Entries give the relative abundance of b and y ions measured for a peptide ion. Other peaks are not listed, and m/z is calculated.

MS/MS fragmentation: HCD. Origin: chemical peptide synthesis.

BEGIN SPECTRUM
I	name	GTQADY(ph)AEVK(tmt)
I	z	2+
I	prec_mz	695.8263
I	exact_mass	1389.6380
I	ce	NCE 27
M/Z;int;Ion
159.076;0.06;b2
287.135;0.26;b3
358.172;0.22;b4
376.276;1.00;y1
473.199;0.10;b5
475.344;0.58;y2
517.244;0.05;y6^2
552.762;0.11;y7^2
604.387;0.61;y3
616.792;0.24;y8^2
667.316;0.04;y9^2
675.424;0.62;y4
716.229;0.14;b6
787.266;0.07;b7
916.308;0.05;b8
918.453;0.31;y5
1015.377;0.08;b9
1033.480;0.53;y6
1104.518;0.46;y7
END SPECTRUM

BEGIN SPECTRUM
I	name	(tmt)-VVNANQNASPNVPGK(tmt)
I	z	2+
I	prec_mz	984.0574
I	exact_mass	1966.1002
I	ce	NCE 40
M/Z;int;Ion
329.239;0.42;b1
376.276;0.19;y1
428.307;0.25;b2
433.297;0.07;y2
530.350;1.00;y3
542.350;0.30;b3
613.387;0.15;b4
629.418;0.09;y4
727.430;0.15;b5
743.461;0.02;y5
840.514;0.14;y6
855.489;0.10;b6
927.546;0.03;y7
969.531;0.12;b7
998.583;0.01;y8
1040.569;0.07;b8
1127.601;0.06;b9
1338.696;0.02;b11
END SPECTRUM

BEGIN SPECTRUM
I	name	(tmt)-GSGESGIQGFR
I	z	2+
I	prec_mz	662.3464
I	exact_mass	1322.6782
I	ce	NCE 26
M/Z;int;Ion
175.119;1.00;y1
287.192;0.32;b1
322.187;0.08;y2
374.224;0.25;b2
379.209;0.20;y3
507.267;0.13;y4
560.288;0.94;b4
620.352;0.05;y5
704.341;0.42;b6
764.405;0.74;y7
817.425;0.65;b7
893.448;0.06;y8
945.484;0.58;b8
950.469;0.18;y9
1002.505;0.32;b9
1037.501;0.19;y10
1149.574;0.43;b10
END SPECTRUM

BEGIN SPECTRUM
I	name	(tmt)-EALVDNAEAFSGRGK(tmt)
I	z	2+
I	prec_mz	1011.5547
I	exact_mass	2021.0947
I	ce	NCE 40
M/Z;int;Ion
359.213;0.89;b1
376.276;0.48;y1
430.250;1.00;b2
433.297;0.33;y2
543.334;0.77;b3
576.322;0.05;y9^2
589.398;0.06;y3
633.344;0.20;y10^2
642.402;0.27;b4
646.420;0.07;y4
733.452;0.12;y5
757.429;0.63;b5
871.472;0.17;b6
880.520;0.15;y6
942.509;0.07;b7
951.557;0.32;y7
1071.552;0.13;b8
1080.600;0.14;y8
1142.589;0.09;b9
1151.637;0.12;y9
1265.680;0.75;y10
1380.707;0.22;y11
1479.775;0.15;y12
1663.896;0.07;y14
END SPECTRUM

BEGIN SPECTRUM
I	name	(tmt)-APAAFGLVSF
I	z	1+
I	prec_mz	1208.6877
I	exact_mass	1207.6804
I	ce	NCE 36
M/Z;int;Ion
166.086;0.01;y1
253.118;0.03;y2
301.207;1.00;b1
398.260;0.18;b2
469.297;0.63;b3
540.334;0.80;b4
687.403;0.39;b5
744.424;0.85;b6
857.508;0.43;b7
908.488;0.02;y9
956.577;0.10;b8
1043.609;0.02;b9
END SPECTRUM

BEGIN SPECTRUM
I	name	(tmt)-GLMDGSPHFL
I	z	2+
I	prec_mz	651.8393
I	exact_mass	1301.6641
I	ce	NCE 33
M/Z;int;Ion
279.170;0.08;y2
287.192;0.01;b1
400.276;0.04;b2
416.229;0.06;y3
512.758;1.00;b8^2
531.316;0.04;b3
586.292;0.21;b9^2
646.343;0.20;b4
657.336;0.05;y6
703.365;0.12;b5
790.397;0.67;b6
887.449;0.03;b7
1024.508;0.06;b8
END SPECTRUM

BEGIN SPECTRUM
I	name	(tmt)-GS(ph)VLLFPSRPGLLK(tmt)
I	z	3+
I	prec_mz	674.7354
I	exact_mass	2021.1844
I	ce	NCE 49
M/Z;int;Ion
287.192;0.49;b1
376.276;1.00;y1
454.190;0.13;b2
489.360;0.38;y2
548.856;0.07;y8^2
602.444;0.07;y3
659.465;0.19;y4
666.343;0.13;b4
756.518;0.50;y5
779.427;0.07;b5
1243.772;0.07;y9
END SPECTRUM

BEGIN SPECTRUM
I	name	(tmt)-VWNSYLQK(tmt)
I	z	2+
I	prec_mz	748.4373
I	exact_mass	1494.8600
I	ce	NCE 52
M/Z;int;Ion
329.239;1.00;b1
376.276;0.25;y1
504.334;0.10;y2
515.318;0.17;b2
617.418;0.04;y3
629.361;0.17;b3
716.393;0.08;b4
879.456;0.02;b5
END SPECTRUM

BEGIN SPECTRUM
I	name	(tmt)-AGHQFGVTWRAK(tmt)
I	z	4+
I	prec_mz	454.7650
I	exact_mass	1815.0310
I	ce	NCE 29
M/Z;int;Ion
120.081;0.10;immonium F
248.147;0.38;b3^2
301.207;0.06;b1
302.211;0.02;y3^2
312.177;0.30;b4^2
358.229;0.37;b2
376.276;0.18;y1
385.711;0.03;b5^2
395.250;0.03;y4^2
414.222;0.05;b6^2
445.774;0.18;y5^2
447.313;0.12;y2
495.288;1.00;b3
514.280;0.03;b8^2
523.819;0.58;y7^2
597.353;0.68;y8^2
623.346;0.04;b4
661.383;0.22;y9^2
END SPECTRUM

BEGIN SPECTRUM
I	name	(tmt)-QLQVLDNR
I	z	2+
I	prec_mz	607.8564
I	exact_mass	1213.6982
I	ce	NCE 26
M/Z;int;Ion
175.119;0.06;y1
289.162;1.00;y2
358.229;0.09;b1
404.189;0.02;y3
471.313;0.05;b2
517.273;0.03;y4
616.341;0.01;y5
698.440;0.08;b4
744.400;0.02;y6
811.524;0.05;b5
857.484;0.07;y7
926.551;0.78;b6
1040.594;0.04;b7
END SPECTRUM

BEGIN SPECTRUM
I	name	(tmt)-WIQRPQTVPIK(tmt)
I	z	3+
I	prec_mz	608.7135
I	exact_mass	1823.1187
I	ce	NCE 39
M/Z;int;Ion
293.710;0.14;y3^2
376.276;0.52;y1
407.250;0.18;b4^2
416.250;0.23;b1
455.777;0.01;b5^2
489.360;0.14;y2
506.324;0.02;y7^2
519.806;0.04;b6^2
529.334;0.21;b2
570.330;0.11;b7^2
584.374;0.04;y8^2
586.413;1.00;y3
619.864;0.12;b8^2
648.404;0.05;y9^2
657.392;0.13;b3
668.390;0.05;b9^2
685.481;0.09;y4
704.945;0.12;y10^2
724.932;0.04;b10^2
786.529;0.05;y5
813.493;0.04;b4
1011.640;0.07;y7
1139.652;0.02;b7
1238.721;0.04;b8
END SPECTRUM

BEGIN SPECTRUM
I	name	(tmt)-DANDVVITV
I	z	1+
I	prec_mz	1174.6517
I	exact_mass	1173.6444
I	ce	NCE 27
M/Z;int;Ion
345.197;0.06;b1
416.234;0.05;b2
530.277;0.07;b3
645.304;0.57;b4
744.373;0.62;b5
843.441;1.00;b6
956.525;0.89;b7
1057.573;0.29;b8
END SPECTRUM

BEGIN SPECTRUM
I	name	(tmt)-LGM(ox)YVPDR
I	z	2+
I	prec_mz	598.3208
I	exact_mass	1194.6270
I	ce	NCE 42
M/Z;int;Ion
175.119;1.00;y1
290.146;0.03;y2
343.254;0.18;b1
387.199;0.18;y3
400.276;0.16;b2
486.267;0.05;y4
547.311;0.08;b3
649.330;0.08;y5
710.374;0.07;b4
809.443;0.02;b5
END SPECTRUM